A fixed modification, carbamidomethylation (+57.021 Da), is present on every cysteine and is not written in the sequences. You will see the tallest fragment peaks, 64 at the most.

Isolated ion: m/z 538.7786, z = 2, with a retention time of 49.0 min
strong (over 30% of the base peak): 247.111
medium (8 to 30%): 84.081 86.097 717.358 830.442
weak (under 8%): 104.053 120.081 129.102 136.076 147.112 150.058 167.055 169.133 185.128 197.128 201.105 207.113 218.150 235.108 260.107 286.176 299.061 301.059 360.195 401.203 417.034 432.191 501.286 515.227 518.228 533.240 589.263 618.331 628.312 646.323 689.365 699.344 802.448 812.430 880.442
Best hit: KGMDTLALPM
Certainty: 99%
Modifications: none
Formula: C46H81N11O14S2
Error: +1.9 ppm
Cleavages seen: 6 of 9
Protein match: Soluble lytic murein transglycosylase SdpA (sdpA, A0A0H3C7P1)
Neutral mass: 1075.543 Da
Specificity: one end was not made by the enzyme
Annotated peaks:
84.081 → Imm-K-NH3
86.097 → Imm-L/I
104.053 → Imm-M
150.058 → y1
185.128 → int LA
247.111 → y2
286.176 → int TLA
360.195 → y3
401.203 → int DTLA
432.191 → b4
515.227 → b5-H2O
533.240 → b5
618.331 → a6
628.312 → b6-H2O
646.323 → b6
689.365 → a7
699.344 → b7-H2O
717.358 → b7
802.448 → a8
812.430 → b8-H2O
830.442 → b8

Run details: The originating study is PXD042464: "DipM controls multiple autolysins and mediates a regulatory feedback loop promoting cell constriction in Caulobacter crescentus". Sample source (organism): Caulobacter vibrioides. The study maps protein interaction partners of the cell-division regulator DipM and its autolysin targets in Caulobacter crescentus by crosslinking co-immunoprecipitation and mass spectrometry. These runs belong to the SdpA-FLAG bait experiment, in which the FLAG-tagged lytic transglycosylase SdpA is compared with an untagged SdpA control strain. Recorded for this sample: strain: NA1000 derivative; material: cells; extract: anti-FLAG co-immunoprecipitation after formaldehyde crosslinking. Enzyme: trypsin. Setup: Q Exactive Plus, HCD.